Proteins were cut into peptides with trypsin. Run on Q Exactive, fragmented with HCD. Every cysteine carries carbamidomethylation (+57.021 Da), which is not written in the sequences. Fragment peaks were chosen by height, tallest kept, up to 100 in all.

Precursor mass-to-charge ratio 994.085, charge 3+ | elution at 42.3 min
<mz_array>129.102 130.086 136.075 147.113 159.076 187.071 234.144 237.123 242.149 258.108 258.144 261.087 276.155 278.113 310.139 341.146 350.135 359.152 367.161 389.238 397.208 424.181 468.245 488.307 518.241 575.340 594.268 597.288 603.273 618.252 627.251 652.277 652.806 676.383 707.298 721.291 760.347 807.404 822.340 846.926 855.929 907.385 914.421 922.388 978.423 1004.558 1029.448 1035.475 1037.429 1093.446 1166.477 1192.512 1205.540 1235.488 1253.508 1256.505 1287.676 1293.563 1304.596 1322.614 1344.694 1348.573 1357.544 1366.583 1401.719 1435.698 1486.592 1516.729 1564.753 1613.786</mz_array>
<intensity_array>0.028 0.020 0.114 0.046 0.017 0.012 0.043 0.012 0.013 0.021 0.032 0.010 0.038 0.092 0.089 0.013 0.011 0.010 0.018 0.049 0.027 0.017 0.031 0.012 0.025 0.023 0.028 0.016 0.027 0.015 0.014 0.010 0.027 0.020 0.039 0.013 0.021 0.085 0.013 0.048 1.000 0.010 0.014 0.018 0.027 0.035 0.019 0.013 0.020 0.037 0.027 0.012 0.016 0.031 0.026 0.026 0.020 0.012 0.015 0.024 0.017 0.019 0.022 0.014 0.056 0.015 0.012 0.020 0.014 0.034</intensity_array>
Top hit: DAYSFHTSQESLQETYDAM[Oxidation]YEAYSK
Confidence: near certain
PTMs: oxidation on M19
Intensity explained: 28%
Bond coverage: 20 of 24
Identified fragments:
imm. Y: 136.075
y(1): 147.113
y(2): 234.144
y(9): 1093.446
b(11)-18: 1235.488
y(4): 468.245
y(1)-18: 129.102
y(8): 978.423
b(10): 1166.477
y(3): 397.208
y(10): 1256.505
b(11): 1253.508
y(11): 1357.544
y(6): 760.347
y(1)-17: 130.086
b(9): 1037.429
b(12)-18: 1348.573
y(9)-64: 1029.448
a(2): 159.076
y(5): 597.288
b(11)-18^2: 618.252
b(11)^2: 627.251
y(8)-64: 914.421
b(12): 1366.583
b(6): 721.291
int(QET-18): 341.146
b(7): 822.340
y(10)-64: 1192.512
y(11)-64: 1293.563
y(12): 1486.592
b(2): 187.071
b(3): 350.135
y(7): 907.385
int(QET): 359.152